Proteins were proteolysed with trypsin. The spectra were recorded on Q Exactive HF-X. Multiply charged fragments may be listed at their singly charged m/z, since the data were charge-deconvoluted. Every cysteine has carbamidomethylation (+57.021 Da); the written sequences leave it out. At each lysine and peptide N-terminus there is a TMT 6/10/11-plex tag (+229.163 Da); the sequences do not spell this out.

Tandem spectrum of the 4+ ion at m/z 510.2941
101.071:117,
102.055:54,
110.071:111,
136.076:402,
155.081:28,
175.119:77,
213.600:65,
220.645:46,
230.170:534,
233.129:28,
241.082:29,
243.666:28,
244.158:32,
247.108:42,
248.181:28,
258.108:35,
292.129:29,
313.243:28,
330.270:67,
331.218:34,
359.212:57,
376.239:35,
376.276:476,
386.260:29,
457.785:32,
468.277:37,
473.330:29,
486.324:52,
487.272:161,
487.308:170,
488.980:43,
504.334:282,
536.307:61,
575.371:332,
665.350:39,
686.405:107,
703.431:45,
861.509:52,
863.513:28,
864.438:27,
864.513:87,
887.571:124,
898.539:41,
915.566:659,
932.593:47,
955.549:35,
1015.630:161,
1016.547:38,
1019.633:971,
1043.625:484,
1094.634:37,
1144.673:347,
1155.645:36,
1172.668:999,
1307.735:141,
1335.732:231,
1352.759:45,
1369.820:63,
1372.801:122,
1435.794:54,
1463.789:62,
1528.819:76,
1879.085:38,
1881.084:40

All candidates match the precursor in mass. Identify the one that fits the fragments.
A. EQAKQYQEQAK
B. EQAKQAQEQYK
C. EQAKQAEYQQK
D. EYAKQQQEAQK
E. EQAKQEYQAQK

E. Series b and y, matched ions: 7 for A, 5 for B, 6 for C, 5 for D and 11 for E.

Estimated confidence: 99%
Explained peaks:
376.276	y1+
504.334	y2+
575.371	y3+
703.431	y4+
359.212	b1+
487.272	b2+
915.566	b4+
1043.625	b5+
1172.668	b6+
1335.732	b7+
1463.789	b8+
486.324	y2-H2O+
487.308	y2-NH3+
244.158	y2-NH3++
686.405	y4-NH3+
898.539	b4-NH3+
1155.645	b6-NH3+
331.218	a1+
887.571	a4+
1015.630	a5+
1144.673	a6+
1307.735	a7+
1435.794	a8+
258.108	int. QE
292.129	int. YQ
101.071	imm Q
102.055	imm E
136.076	imm Y
230.170	cleaved tag